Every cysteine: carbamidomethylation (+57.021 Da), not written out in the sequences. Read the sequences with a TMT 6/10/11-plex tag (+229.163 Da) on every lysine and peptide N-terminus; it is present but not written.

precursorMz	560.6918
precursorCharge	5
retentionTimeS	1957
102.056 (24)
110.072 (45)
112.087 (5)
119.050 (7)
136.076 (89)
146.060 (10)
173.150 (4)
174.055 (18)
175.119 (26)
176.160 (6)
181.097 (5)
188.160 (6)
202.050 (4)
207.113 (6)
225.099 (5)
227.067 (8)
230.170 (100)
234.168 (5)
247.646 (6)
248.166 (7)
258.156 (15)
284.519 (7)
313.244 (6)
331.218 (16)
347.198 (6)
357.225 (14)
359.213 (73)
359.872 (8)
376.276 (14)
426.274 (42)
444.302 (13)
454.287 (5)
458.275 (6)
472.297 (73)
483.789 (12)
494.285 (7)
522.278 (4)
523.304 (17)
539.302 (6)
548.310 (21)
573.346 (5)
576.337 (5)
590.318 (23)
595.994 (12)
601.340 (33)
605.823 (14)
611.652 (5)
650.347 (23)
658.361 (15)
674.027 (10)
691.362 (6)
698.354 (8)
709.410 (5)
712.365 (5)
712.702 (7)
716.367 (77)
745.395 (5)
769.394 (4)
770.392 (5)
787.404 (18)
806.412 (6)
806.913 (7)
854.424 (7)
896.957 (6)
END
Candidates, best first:
- ELEDAYW(diox)KDEDKHVM(ox)R [very weak, 35%]
Observed mass: 2798.423 Da
Identified fragments:
102.056	immonium E
110.072	immonium H
112.087	immonium R-NH3
136.076	immonium Y
175.119	y1
230.170	whole tag
258.156	y2-CH4SO
331.218	a1
357.225	y3-CH4SO
359.213	b1
426.274	y5-CH4SO++
444.302	a2
454.287	b2-H2O
458.275	y5++
472.297	b2
494.285	y4-CH4SO
573.346	a3
576.337	internal-W(diox)K
601.340	b3
691.362	internal-W(diox)KD
698.354	b4-H2O
716.367	b4
769.394	b5-H2O
787.404	b5
854.424	internal-YW(diox)KD

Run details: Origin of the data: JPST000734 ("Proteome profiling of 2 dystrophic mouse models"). The sample material stems from Mus musculus. Enzymatic digestion was performed using trypsin. MS instrument: Q Exactive | fragmentation: HCD.